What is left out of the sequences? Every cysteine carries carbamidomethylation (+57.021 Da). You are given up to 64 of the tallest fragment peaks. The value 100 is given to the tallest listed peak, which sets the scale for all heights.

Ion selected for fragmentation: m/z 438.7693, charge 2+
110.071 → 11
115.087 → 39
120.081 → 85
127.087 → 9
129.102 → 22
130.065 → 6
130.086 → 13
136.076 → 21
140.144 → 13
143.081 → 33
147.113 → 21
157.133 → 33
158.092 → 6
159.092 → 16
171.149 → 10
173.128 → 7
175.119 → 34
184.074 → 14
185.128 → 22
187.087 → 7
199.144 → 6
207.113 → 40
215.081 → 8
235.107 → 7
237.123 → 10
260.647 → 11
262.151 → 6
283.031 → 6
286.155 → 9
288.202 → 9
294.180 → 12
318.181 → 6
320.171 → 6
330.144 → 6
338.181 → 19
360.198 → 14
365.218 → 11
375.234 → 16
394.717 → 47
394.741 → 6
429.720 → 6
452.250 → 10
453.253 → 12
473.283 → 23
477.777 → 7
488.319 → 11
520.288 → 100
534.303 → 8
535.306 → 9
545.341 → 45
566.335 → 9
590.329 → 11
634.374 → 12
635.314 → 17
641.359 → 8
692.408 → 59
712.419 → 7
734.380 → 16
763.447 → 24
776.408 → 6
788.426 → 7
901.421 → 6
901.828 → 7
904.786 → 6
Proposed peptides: {"LAFGILSR": 0.99}
Modifications: none
Formula: C41H69N11O10
Monoisotopic mass: 875.5229 Da
Error: +1.3 ppm
Explained intensity: 31%
Protein: Exportin-T (A0A0F7SGS0)
Observed mass: 875.524 Da
Residues the ladder does not order: none
Assignments:
  120.081 imm F
  157.133 a2
  158.092 y1-NH3
  175.119 y1
  185.128 b2
  262.151 y2
  318.181 internal FGI
  375.234 y3
  488.319 y4
  545.341 y5
  692.408 y6
  763.447 y7
Another precursor seems to contribute: SIHPVVIISAFK/3 at m/z 437.60, with y1 147.113, y2 294.180, b3 338.181, y3 365.218, y4 452.250, b5 534.303

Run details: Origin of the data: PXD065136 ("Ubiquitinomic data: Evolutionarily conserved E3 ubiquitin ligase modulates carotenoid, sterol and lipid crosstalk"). The material is from Phaffia rhodozyma. Experimental condition: strain: CBS 6938; material: cells; time: 12 h culture; extract: K-ε-GG ubiquitin remnant peptide enrichment. The protease here was trypsin. Measured on Q Exactive HF-X (HCD).